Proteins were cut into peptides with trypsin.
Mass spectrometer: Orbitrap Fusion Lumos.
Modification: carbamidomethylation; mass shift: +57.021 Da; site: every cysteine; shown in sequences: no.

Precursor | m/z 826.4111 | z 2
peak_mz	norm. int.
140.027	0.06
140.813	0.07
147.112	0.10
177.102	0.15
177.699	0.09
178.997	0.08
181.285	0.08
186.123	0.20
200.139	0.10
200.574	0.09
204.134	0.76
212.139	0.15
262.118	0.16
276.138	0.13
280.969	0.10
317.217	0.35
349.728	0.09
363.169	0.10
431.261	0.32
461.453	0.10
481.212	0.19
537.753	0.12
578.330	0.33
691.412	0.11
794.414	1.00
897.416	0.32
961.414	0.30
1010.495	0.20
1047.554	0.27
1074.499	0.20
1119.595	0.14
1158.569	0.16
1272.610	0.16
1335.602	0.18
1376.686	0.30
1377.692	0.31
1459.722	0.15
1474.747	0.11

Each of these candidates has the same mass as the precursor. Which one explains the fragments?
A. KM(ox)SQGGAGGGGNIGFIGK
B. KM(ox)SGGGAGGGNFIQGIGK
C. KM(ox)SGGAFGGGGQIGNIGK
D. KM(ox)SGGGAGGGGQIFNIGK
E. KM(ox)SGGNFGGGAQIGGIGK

Answer: D (KM(ox)SGGGAGGGGQIFNIGK). Matched b and y ion counts: 8 for A, 8 for B, 8 for C, 15 for D and 8 for E.

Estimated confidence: very strong, 99%
Matched peaks: 147.112 [y1]; 186.123 [y2-H2O]; 204.134 [y2]; 212.139 [b2-CH4SO]; 262.118 [internal-FN]; 276.138 [b2]; 317.217 [y3]; 363.169 [b3]; 431.261 [y4]; 481.212 [b12++]; 537.753 [b13++]; 578.330 [y5]; 691.412 [y6]; 794.414 [p-CH4SO++]; 897.416 [b12-CH4SO]; 961.414 [b12]; 1010.495 [b13-CH4SO]; 1047.554 [y11]; 1074.499 [b13]; 1335.602 [b15]; 1376.686 [y16]; 1377.692 [y16 isotope]; 1459.722 [y17-CH4SO]